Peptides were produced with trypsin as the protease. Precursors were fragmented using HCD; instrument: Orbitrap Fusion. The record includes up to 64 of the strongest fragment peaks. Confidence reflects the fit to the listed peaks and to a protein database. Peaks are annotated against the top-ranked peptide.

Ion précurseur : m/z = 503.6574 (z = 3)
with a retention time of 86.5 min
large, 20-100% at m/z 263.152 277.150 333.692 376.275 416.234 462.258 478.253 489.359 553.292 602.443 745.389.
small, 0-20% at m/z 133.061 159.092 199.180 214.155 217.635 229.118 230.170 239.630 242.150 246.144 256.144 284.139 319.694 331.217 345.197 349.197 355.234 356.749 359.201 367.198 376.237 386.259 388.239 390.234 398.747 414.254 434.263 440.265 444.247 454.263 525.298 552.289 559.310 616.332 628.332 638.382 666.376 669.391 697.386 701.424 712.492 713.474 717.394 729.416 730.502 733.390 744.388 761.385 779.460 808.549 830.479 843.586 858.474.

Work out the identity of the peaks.
553.292 is b3; 277.150 is b3²⁺; 489.359 is y2; 376.275 is y1; 602.443 is y3; 416.234 is b2; 333.692 is b4²⁺; 730.502 is y4; 525.298 is a3; 666.376 is b4; 713.474 is y4-NH3; 230.170 is whole tag; 843.586 is y5; 454.263 is b6²⁺; 779.460 is b5; 345.197 is b1; 390.234 is b5²⁺; 242.150 is int LQ; 388.239 is a2; 638.382 is a4; 712.492 is y4-H2O; 355.234 is int ILQ; 214.155 is int LQ-CO

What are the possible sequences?
(tmt)-DAHILQLLK(tmt) [99%]

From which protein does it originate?
Conserved oligomeric Golgi complex subunit 7 (Cog7, Q9VAD6), residues 303 to 311.

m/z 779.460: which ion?
m/z 779.460, ion b5, the first 5 residues (DAHIL), charge 1+.

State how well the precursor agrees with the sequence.
Error in ppm: +0.8 (calculated m/z 503.6570).

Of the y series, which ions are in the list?
y1, y2, y3, y4 and y5.